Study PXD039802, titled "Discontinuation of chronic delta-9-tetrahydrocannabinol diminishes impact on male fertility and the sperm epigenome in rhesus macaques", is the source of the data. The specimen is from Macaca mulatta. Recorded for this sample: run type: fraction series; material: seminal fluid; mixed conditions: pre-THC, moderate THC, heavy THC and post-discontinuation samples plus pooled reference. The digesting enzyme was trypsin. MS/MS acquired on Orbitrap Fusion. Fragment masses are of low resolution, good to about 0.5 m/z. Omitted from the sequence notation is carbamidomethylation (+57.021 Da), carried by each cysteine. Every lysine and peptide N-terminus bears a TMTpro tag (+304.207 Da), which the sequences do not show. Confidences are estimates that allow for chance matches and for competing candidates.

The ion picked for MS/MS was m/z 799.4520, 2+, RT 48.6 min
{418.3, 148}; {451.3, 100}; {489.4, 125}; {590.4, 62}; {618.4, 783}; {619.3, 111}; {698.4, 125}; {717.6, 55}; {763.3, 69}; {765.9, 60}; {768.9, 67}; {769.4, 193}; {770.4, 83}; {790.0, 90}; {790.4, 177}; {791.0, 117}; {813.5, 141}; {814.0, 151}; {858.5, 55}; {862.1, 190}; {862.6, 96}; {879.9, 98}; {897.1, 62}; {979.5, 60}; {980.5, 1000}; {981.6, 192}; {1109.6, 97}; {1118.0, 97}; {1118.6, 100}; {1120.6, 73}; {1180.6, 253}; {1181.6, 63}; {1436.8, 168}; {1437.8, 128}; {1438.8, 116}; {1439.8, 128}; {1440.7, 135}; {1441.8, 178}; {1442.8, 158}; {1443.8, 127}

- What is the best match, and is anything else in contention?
  LAEPGQSCK
P(correct): 0.98

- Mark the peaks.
  418.3: b1, 451.3: y1, 489.4: b2, 590.4: a3, 618.4: b3, 619.3: b3 iso1, 698.4: y3, 790.4: prec-H2O²⁺, 980.5: y6, 981.6: y6 iso1, 1109.6: y7, 1180.6: y8, 1181.6: y8 iso1

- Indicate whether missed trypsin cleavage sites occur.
  Missed cleavages: none.

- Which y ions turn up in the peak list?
  y1, y3, y6, y7 and y8.